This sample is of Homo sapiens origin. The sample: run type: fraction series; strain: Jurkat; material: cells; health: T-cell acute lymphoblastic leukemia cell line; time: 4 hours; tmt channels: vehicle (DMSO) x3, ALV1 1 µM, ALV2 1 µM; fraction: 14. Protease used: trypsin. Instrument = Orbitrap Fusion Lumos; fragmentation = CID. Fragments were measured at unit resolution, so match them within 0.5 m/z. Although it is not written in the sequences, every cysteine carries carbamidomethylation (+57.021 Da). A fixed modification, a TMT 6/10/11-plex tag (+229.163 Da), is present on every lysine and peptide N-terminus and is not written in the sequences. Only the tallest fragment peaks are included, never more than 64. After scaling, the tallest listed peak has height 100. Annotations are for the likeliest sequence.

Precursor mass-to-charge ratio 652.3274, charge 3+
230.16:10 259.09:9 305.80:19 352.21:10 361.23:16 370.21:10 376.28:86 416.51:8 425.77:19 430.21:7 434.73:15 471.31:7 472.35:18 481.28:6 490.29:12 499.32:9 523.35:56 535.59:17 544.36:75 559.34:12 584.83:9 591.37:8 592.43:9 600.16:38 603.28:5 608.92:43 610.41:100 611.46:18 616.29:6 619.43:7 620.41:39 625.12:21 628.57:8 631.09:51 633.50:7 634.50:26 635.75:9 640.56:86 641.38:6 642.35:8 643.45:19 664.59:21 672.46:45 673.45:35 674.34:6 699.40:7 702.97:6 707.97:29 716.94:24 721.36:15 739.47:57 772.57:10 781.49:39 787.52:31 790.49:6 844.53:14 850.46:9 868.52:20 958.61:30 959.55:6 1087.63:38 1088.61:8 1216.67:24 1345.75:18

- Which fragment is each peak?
  376.28 y1; 523.35 y2; 610.41 y3; 305.80 y3²⁺; 739.47 y4; 370.21 y4²⁺; 868.52 y5; 434.73 y5²⁺; 499.32 y6²⁺; 584.83 y8²⁺; 642.35 y9²⁺; 472.35 b2; 559.34 b3; 672.46 b4; 787.52 b5; 844.53 b6; 958.61 b7; 1087.63 b8; 544.36 b8²⁺; 1216.67 b9; 608.92 b9²⁺; 1345.75 b10; 716.94 b11²⁺; 790.49 b12²⁺; 592.43 y3-H2O; 721.36 y4-H2O; 850.46 y5-H2O; 490.29 y6-H2O²⁺; 633.50 y9-H2O²⁺; 535.59 b8-H2O²⁺; 600.16 b9-H2O²⁺; 664.59 b10-H2O²⁺; 707.97 b11-H2O²⁺; 781.49 b12-H2O²⁺; 611.46 y3+i; 959.55 b7+i; 1088.61 b8+i

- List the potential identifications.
  - LESIDGNEEESM[Oxidation]K, probability 99%

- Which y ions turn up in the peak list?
  y1, y2, y3, y4, y5, y6, y8 and y9.

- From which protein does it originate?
  Gem-associated protein 5 (GEMIN5, Q8TEQ6), residues 755 to 767.